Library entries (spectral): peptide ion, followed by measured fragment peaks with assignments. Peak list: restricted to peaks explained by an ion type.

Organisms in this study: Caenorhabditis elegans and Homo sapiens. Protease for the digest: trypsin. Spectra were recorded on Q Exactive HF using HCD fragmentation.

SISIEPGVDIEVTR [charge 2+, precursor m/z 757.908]
112.087=2 immonium R-NH3
129.103=10 int(GV-CO)
155.082=5 int(PG)
157.097=2 int(GV)
158.093=2 y1-NH3
173.129=64 a2
175.119=12 y1
183.113=4 b2-H2O
201.124=49 b2
215.138=4 int(IE-CO)
229.119=2 int(DI)
243.135=4 int(IE)
254.150=3 int(PGV)
270.145=31 b3-H2O
276.167=3 y2
288.155=21 b3
312.154=3 int(SIE-H2O)
330.166=9 int(SIE)
369.178=4 int(PGVD)
375.234=5 y3
383.229=13 b4-H2O
493.271=18 y9++
504.278=4 y4
611.304=2 int(PGVDIE)
617.363=19 y5
732.391=11 y6
831.458=3 y7
888.482=9 y8
968.503=3 y9-NH3
985.534=100 y9
1096.566=7 y10-H2O
1114.577=18 y10
1227.669=5 y11
1314.690=12 y12
Reliability: very high, 99%